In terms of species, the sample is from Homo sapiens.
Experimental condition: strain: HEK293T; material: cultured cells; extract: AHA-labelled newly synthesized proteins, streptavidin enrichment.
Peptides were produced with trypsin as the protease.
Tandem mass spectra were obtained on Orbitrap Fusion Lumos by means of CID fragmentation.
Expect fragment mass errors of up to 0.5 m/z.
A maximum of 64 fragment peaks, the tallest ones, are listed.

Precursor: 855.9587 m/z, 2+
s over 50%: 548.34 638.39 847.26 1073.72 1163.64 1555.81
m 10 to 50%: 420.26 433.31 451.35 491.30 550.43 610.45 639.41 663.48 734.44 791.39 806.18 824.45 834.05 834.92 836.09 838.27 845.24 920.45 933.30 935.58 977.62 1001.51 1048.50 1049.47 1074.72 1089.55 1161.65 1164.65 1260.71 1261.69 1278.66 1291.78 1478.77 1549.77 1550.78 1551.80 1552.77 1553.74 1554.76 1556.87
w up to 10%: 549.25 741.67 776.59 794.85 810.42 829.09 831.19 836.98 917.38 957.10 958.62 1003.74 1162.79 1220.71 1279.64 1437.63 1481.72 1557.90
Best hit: (+304.21)-QDWGPITSISFR (highly likely, 90%)
Elemental formula: C72[13C]7H120N18[15N]2O22 | Theoretical neutral mass: 1709.9062 Da | Precursor error: -1.9 ppm | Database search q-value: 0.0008 | Protein match: WD repeat-containing protein 36 (WDR36, Q8NI36) | Observed mass: 1709.903 Da | Order taken from the database: P5-I6, T7-R12
Ions assigned: 920.45: y8; 977.62: y9; 1163.64: y10; 1278.66: y11; 433.31: b1; 548.34: b2; 734.44: b3; 791.39: b4; 1001.51: b6; 1161.65: a8; 847.26: prec-H2O++; 549.25: b2 isotope; 1164.65: y10 isotope; 1279.64: y11 isotope